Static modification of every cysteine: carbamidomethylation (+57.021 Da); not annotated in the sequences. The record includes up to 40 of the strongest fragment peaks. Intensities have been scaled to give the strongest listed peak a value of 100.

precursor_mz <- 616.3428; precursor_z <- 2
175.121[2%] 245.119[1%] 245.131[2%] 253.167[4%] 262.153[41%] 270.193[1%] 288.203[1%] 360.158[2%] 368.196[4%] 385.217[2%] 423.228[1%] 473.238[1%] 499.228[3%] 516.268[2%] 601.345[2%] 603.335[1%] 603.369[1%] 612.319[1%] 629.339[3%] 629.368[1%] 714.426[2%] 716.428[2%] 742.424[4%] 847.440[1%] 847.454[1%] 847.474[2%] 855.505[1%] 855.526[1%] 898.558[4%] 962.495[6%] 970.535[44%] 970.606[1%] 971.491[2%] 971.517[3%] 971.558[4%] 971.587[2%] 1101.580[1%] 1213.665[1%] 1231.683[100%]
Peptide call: IRDMIIIDSR [99%]
Modified residues: none
Formula: C52H94N16O16S
Species: Penaeus vannamei
Neutral mass: 1230.671 Da
Order taken from the database: I1-R2
Annotation: y1 175.121, y2 262.153, y5 603.335, y6 716.428, y7 847.474, y8 962.495, b2 270.193, b3 385.217, b4 516.268, b5 629.339, b6 742.424, b7 855.505, b8 970.535, y3-NH3 360.158, y4-NH3 473.238, y9-NH3 1101.580, b2-NH3 253.167, b3-NH3 368.196, b4-NH3 499.228, b5-NH3 612.319, a5 601.345, a6 714.426, precursor 1231.683, internal MI 245.131

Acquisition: The sample was obtained from Penaeus vannamei. Hemolymph hemocyanin dodecamer and hexamer fractions were separated by size-exclusion HPLC, reduced with DTT, alkylated with iodoacetic acid, digested with trypsin and cleaned on Strata-X SPE. Nano C18 LC was run on a TripleTOF 5600 in positive data-dependent acquisition mode. The proteins were cleaved with trypsin. The instrument used was TripleTOF 5600.